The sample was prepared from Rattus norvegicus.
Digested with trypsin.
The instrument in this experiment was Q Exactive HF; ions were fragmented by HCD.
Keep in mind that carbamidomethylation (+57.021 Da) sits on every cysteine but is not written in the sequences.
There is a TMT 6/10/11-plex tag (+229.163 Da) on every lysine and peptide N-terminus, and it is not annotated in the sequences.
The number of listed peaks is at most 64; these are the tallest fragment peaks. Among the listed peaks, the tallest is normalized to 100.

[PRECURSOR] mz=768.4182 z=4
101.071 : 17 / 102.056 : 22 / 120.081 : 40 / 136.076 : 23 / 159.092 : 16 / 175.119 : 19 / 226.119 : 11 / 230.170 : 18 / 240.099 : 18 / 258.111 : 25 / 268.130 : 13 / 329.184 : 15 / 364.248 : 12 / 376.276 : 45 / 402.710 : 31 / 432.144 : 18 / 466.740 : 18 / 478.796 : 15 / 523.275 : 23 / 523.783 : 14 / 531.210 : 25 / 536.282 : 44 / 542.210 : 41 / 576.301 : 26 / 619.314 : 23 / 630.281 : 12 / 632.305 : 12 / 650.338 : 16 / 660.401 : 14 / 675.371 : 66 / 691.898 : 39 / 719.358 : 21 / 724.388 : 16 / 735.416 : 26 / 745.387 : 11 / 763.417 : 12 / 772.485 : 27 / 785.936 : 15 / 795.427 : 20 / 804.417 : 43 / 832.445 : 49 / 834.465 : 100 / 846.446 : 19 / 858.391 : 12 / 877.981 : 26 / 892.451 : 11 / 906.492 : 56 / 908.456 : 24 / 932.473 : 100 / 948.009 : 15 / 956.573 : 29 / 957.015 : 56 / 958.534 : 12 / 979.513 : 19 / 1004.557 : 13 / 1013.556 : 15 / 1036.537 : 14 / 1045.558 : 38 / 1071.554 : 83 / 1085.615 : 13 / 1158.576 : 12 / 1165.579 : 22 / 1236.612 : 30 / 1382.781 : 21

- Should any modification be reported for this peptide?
  No modifications to list.

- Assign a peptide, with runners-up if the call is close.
  NMTVEQLLTGSPTSPTVEPEKPTR (0.99)

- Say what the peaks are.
  101.07 is imm. Q, 102.06 is imm. E, 175.12 is y1, 230.17 is tag ion, 240.10 is int EQ-H2O, 258.11 is int EQ, 478.80 is y6 2+, 576.30 is b3, 675.37 is b4, 691.90 is y10 2+, 735.42 is y11 2+, 785.94 is y12 2+, 804.42 is b5, 834.47 is y13 2+, 877.98 is y14 2+, 906.49 is y15 2+, 932.47 is b6, 948.01 is y16-H2O 2+, 956.57 is y6, 957.02 is y16 2+, 1004.56 is y17-H2O 2+, 1013.56 is y17 2+, 1045.56 is b7, 1085.62 is y7, 1382.78 is y10

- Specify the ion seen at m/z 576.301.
  m/z 576.301 is identified as b3, representing the first 3 residues (NMT), charge 1+.

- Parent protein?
  (E3-independent) E2 ubiquitin-conjugating enzyme (Ube2o, A0A8I6A0W6), residues 826 to 849.